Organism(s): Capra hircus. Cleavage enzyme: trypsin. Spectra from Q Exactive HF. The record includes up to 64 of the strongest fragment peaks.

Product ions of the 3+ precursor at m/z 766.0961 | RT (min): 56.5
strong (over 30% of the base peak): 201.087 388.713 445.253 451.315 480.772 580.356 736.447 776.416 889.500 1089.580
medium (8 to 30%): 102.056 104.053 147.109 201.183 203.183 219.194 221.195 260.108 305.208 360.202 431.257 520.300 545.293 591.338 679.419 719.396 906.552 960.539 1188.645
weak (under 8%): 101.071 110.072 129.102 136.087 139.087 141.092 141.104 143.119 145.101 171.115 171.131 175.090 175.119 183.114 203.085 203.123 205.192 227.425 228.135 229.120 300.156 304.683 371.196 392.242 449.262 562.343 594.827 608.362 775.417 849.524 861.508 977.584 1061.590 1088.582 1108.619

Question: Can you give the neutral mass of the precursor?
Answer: 2295.266 Da, the result of (m/z minus 1.00728) times 3.

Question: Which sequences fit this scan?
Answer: [iTRAQ8plex]-SGAAQGLAEVMAGLGVEK[iTRAQ8plex], very high, 99%

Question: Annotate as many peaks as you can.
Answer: 101.071 (immonium Q), 102.056 (immonium E), 104.053 (immonium M), 175.090 (internal MA-CO), 201.087 (internal AE), 203.085 (internal MA), 228.135 (internal GLG), 300.156 (internal AEV), 305.208 (cleaved tag), 392.242 (b(1)), 431.257 (b(2)-H2O), 449.262 (b(2)), 451.315 (y(1)), 520.300 (b(3)), 562.343 (y(2)-H2O), 580.356 (y(2)), 591.338 (b(4)), 679.419 (y(3)), 719.396 (b(5)), 736.447 (y(4)), 776.416 (b(6)), 849.524 (y(5)), 861.508 (a(7)), 889.500 (b(7)), 906.552 (y(6)), 960.539 (b(8)), 977.584 (y(7)), 1089.580 (b(9)), 1108.619 (y(8)), 1188.645 (b(10))